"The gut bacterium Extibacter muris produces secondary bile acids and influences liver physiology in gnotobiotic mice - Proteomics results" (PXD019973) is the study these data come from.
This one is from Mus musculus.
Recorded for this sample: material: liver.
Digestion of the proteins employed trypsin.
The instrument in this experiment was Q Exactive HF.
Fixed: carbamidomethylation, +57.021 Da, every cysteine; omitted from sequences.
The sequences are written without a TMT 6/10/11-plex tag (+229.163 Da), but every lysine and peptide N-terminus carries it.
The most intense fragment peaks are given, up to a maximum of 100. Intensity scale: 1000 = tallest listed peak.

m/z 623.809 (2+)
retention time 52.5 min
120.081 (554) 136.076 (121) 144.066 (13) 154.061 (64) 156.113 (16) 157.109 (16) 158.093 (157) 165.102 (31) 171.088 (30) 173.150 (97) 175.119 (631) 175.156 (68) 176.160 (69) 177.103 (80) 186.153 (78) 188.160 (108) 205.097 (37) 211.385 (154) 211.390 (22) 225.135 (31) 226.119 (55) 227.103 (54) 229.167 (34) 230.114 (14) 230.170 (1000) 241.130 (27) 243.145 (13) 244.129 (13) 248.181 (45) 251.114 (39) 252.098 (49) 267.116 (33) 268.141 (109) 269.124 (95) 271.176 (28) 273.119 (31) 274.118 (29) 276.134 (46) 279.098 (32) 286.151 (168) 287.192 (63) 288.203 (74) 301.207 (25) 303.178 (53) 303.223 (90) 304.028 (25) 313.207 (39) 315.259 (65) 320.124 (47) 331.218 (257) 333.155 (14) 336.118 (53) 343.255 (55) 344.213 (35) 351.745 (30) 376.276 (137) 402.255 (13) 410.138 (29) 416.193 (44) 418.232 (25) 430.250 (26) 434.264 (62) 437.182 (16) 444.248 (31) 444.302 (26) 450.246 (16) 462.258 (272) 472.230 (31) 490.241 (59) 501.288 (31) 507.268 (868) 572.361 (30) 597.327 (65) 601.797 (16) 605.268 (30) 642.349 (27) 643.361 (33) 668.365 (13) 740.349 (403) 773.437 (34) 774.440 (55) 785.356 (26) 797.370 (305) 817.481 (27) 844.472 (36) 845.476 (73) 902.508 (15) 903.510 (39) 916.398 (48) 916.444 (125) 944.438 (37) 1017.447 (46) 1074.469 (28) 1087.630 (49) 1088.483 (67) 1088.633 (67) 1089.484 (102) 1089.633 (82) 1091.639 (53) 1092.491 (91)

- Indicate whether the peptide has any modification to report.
  No modification to report.

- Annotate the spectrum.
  [(230.170, "cleaved tag"), (507.268, "y4"), (175.119, "y1"), (120.081, "F immonium"), (740.349, "b4"), (797.370, "b5"), (462.258, "b2"), (331.218, "b1"), (286.151, "y2-NH3"), (158.093, "y1-NH3"), (916.444, "a6"), (136.076, "Y immonium"), (303.223, "a1"), (177.103, "internal GF-CO"), (597.327, "a3"), (434.264, "a2"), (490.241, "y4-NH3"), (336.118, "internal YDG"), (303.178, "y2"), (916.398, "y7"), (320.124, "internal DGF"), (276.134, "internal FQ"), (944.438, "b6"), (205.097, "internal GF"), (279.098, "internal YD"), (444.248, "b2-H2O"), (605.268, "y5-NH3"), (410.138, "internal MYD"), (785.356, "y6"), (157.109, "y1-H2O"), (450.246, "y3"), (333.155, "internal GFQ")]

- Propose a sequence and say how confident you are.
  TMYDGFQR (99%)
Apparently also in the isolation window: ITQSNAILR/2 at m/z 622.88, with y2 288.203, b2 444.302, b3 572.361, b5 773.437, b6 844.472, y8 902.508